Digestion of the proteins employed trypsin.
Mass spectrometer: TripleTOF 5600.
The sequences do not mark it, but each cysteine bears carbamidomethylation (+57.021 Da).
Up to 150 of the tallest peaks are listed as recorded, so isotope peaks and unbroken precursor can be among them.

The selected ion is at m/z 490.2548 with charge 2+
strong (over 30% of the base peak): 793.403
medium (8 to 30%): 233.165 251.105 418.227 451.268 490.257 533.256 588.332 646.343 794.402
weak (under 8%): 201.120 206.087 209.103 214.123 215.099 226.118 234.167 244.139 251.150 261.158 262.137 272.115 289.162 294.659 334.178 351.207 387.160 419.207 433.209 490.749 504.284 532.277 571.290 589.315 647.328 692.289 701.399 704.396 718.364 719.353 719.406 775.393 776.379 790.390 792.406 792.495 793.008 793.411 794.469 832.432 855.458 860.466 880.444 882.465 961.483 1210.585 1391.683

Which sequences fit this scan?
#1 SVFLDGVDK (prob. 90%)

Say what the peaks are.
y2 = 262.137, y4 = 418.227, y5 = 533.256, y6 = 646.343, y7 = 793.411, b3 = 334.178, b7 = 718.364, y7-H2O = 775.393, y7-NH3 = 776.379, parent^2 = 490.257, FLDG internal = 433.209